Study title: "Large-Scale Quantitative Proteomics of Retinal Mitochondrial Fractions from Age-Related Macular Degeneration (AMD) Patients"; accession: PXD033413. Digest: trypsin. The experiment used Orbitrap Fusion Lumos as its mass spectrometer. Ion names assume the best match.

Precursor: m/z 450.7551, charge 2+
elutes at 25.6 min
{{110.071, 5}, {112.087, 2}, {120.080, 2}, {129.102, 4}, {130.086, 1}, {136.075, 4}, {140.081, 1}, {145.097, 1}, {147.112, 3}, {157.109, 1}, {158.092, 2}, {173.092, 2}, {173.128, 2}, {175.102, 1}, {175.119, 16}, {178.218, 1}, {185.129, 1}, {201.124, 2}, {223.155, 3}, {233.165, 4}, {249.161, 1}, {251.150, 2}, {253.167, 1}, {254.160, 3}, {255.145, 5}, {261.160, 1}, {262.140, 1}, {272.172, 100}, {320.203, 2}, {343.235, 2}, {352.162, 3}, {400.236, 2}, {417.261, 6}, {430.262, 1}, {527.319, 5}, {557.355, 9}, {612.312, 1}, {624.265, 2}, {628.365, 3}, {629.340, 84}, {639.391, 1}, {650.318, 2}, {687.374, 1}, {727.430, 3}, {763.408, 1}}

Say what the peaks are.
m/z 175.12: y(1)
m/z 272.17: y(2)
m/z 261.16: b(2)
m/z 417.26: b(3)
m/z 629.34: b(5)
m/z 157.11: y(1)-H2O
m/z 158.09: y(1)-NH3
m/z 254.16: y(2)-H2O
m/z 255.15: y(2)-NH3
m/z 400.24: b(3)-NH3
m/z 612.31: b(5)-NH3
m/z 233.17: a(2)
m/z 112.09: immonium R-NH3
m/z 120.08: immonium F

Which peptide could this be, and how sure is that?
FIRPDPR (confidence 0.90)